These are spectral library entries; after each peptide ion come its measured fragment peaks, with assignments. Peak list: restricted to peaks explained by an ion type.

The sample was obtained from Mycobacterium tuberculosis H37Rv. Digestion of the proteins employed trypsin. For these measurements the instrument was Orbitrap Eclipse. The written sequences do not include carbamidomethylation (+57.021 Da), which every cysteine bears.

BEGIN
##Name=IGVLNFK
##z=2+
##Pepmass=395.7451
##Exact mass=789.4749
| mass/charge | int | Ion |
| --- | --- | --- |
| 120.081 | 0.57 | F immonium |
| 129.102 | 0.67 | y1-18 |
| 130.086 | 0.19 | y1-17 |
| 143.118 | 0.19 | a2 |
| 147.113 | 0.29 | y1 |
| 171.113 | 0.20 | b2 |
| 200.140 | 0.13 | LN-28 internal |
| 228.135 | 0.44 | LN internal |
| 234.124 | 0.23 | NF-28 internal |
| 262.118 | 0.12 | NF internal |
| 270.182 | 0.20 | b3 |
| 294.182 | 0.56 | y2 |
| 384.226 | 0.13 | GVLN internal |
| 391.198 | 0.36 | y3-17 |
| 408.225 | 0.49 | y3 |
| 504.284 | 0.16 | y4-17 |
| 521.310 | 0.52 | y4 |
| 677.400 | 1.00 | y6 |
END
Probability correct: 0.99

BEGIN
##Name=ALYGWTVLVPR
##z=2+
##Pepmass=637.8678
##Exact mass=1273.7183
| mass/charge | int | Ion |
| --- | --- | --- |
| 136.075 | 0.82 | Y immonium |
| 157.133 | 0.45 | a2 |
| 159.092 | 0.23 | W immonium |
| 169.134 | 0.09 | VP-28 internal |
| 175.119 | 0.27 | y1 |
| 185.128 | 0.21 | b2 |
| 197.128 | 0.09 | VP internal |
| 201.123 | 0.11 | TV internal |
| 255.146 | 0.14 | y2-17 |
| 272.172 | 0.46 | y2 |
| 371.241 | 0.22 | y3 |
| 405.215 | 0.08 | b4 |
| 484.325 | 0.40 | y4 |
| 583.395 | 0.35 | y5 |
| 684.442 | 0.85 | y6 |
| 870.522 | 0.39 | y7 |
| 909.525 | 0.09 | y8-18 |
| 927.543 | 1.00 | y8 |
| 1090.607 | 0.59 | y9 |
END
Probability correct: 0.99

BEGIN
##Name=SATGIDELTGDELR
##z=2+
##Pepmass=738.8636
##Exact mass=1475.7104
| mass/charge | int | Ion |
| --- | --- | --- |
| 159.076 | 0.35 | b2 |
| 175.119 | 0.35 | y1 |
| 417.249 | 0.25 | y3 |
| 589.294 | 0.35 | y5 |
| 690.341 | 0.67 | y6 |
| 803.429 | 0.46 | y7 |
| 932.467 | 0.47 | y8 |
| 1047.495 | 1.00 | y9 |
| 1217.589 | 0.26 | y11 |
| 1218.600 | 0.28 | y11 iso1 |
END
Probability correct: 0.99

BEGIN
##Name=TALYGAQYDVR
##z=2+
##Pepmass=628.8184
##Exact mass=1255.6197
| mass/charge | int | Ion |
| --- | --- | --- |
| 136.076 | 0.45 | Y immonium |
| 145.097 | 0.25 | a2 |
| 157.134 | 0.40 | AL-28 internal |
| 173.092 | 0.35 | b2 |
| 175.119 | 0.18 | y1 |
| 185.129 | 0.12 | AL internal |
| 274.188 | 0.40 | y2 |
| 286.177 | 0.20 | b3 |
| 680.339 | 0.14 | y5 |
| 751.377 | 0.13 | y6 |
| 808.399 | 1.00 | y7 |
| 971.462 | 0.75 | y8 |
| 1084.536 | 0.20 | y9 |
END
Probability correct: 0.99